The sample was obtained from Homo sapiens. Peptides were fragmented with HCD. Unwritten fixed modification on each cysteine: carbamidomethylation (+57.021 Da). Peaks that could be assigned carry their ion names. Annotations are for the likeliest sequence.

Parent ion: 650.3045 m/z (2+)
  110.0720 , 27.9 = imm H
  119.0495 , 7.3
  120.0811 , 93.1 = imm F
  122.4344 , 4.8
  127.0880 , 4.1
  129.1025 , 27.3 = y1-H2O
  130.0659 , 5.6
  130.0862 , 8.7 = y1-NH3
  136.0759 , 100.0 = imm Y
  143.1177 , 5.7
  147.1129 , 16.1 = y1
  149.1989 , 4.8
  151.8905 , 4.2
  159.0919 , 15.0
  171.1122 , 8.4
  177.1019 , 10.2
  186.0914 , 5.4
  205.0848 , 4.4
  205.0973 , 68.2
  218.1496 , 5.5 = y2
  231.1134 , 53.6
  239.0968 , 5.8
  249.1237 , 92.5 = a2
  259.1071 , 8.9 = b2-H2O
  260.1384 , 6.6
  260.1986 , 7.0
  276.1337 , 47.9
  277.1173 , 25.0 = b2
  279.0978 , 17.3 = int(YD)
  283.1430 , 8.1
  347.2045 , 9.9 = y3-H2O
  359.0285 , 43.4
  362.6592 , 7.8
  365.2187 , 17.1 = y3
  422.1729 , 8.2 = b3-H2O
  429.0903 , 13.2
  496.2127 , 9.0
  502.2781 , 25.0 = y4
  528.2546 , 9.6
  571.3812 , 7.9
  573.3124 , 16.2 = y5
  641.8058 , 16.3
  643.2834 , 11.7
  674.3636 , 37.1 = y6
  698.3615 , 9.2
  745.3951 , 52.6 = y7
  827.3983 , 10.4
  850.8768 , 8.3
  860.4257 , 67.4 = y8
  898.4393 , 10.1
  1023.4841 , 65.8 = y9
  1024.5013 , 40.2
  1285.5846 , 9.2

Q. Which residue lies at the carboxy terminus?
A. Lysine (K)

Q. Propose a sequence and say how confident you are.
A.
1. EFYDATAHFAK, probability 99%

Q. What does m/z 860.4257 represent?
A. You are looking at y8 at m/z 860.4257, which corresponds to the last 8 residues (DATAHFAK), charge 1+.

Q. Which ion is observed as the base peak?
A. m/z 136.0759 corresponds to imm Y, i.e. the immonium ion of tyrosine.

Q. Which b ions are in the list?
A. b2.

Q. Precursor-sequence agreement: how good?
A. The theoretical m/z is 650.3039, which gives an error of +1.0 ppm.